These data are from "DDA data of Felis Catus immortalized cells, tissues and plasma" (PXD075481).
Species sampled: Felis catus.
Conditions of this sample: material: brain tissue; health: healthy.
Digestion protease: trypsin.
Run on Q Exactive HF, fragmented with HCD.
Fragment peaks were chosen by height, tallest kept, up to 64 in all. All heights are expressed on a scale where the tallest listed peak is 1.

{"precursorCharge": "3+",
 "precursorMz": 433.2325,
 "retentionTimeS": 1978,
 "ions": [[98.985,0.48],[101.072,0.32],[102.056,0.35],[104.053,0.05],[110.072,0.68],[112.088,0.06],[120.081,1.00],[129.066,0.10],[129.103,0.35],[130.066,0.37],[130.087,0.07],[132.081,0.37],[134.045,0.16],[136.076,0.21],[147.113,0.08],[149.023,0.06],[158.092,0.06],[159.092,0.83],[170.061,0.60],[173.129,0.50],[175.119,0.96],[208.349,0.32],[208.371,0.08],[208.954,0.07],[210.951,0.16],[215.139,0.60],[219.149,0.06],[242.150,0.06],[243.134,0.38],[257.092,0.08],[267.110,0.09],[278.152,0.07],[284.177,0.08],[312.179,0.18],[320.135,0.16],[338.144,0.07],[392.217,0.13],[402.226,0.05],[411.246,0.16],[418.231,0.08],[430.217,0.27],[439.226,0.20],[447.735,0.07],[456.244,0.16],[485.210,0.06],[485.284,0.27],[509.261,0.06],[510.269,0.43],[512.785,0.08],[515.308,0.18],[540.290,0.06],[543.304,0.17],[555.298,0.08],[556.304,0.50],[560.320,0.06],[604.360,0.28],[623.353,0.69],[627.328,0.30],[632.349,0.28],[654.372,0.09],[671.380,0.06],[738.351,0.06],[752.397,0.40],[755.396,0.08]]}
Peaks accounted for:
immonium Q: 101.072
immonium E: 102.056
immonium H: 110.072
immonium R-NH3: 112.088
y1-NH3: 158.092
immonium W: 159.092
y1: 175.119
y4(2+): 284.177
y6(2+): 392.217
y7-NH3(2+): 447.735
y7(2+): 456.244
y8(2+): 512.785
y9(2+): 556.304
Interpretation: WSLQSEVHRR
Assignment confidence: 65%
Alternative assignments: RWSLQSEVHR (25%)